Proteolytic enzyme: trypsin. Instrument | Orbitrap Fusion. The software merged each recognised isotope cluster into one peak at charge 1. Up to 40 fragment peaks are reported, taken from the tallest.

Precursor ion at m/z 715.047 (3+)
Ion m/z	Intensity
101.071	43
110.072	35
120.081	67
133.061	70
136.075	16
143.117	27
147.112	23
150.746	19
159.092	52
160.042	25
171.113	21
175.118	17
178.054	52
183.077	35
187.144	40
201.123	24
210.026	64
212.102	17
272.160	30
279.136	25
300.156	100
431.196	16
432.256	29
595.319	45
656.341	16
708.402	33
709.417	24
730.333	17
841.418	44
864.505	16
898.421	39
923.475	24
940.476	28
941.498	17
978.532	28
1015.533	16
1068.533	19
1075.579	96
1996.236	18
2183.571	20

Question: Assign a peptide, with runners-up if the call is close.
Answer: EYIHINAVQPNGVLYGVTR, high

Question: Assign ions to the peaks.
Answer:
imm Q 101.071
imm H 110.072
imm Y 136.075
y1+ 175.118
y4+ 432.256
y5+ 595.319
b5+ 656.341
y6+ 708.402
b7+ 841.418
b8+ 940.476
y9+ 978.532
b9+ 1068.533
y10+ 1075.579